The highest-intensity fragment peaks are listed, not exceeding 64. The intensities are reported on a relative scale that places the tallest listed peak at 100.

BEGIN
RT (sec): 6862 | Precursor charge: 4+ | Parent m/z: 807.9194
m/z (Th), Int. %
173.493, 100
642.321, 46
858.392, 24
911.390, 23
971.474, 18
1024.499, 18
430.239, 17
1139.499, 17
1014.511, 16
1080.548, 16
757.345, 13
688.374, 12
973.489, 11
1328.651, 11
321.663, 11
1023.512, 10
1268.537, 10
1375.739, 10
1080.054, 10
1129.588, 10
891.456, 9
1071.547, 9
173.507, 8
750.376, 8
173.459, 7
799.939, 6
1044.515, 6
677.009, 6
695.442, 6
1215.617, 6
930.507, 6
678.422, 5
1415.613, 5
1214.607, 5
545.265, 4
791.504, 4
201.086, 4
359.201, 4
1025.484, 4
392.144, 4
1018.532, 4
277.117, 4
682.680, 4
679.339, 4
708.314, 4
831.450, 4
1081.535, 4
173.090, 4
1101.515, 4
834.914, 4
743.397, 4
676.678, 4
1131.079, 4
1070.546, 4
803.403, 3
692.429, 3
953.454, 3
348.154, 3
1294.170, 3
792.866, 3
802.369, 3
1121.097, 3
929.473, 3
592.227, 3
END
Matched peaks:
321.663,y6++
359.201,y3
430.239,y4
545.265,y5
642.321,y6
682.680,b18+++
743.397,b7
757.345,y7
803.403,precursor-H2O++++
834.914,b15++
858.392,y8
891.456,b16++
929.473,b8
953.454,y9-H2O
971.474,y9
1014.511,b18-H2O++
1023.512,b18++
1044.515,b9
1070.546,y10
1071.547,b19-NH3++
1080.054,b19++
1080.548,b19++ iso1
1101.515,b10
1129.588,b20++
1214.607,b11
1215.617,b11 iso1
1294.170,b23++
1328.651,b12
Hits:
1. SRPTSITWDGLNPDKLYTLVLTDPDAPSR	0.99
Modifications: none | Formula: C143H226N38O47 | Theoretical neutral mass: 3227.6463 Da | Precursor error: +0.7 ppm | Cleavages seen: 17 of 28 | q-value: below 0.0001 | Source protein: Phosphatidylethanolamine-binding protein 1 (PEBP1, A0A8D1IYQ4) | Order not shown by the fragments: S1-T7, P13-K15, Y17-T18, P27-R29

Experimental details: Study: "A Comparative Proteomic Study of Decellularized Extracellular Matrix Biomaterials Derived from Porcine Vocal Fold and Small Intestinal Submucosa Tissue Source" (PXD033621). The sample was taken from Sus scrofa. The sample: material: vocal fold; treatment: native (not decellularized). Cleaved with trypsin. Data were collected on Orbitrap Fusion.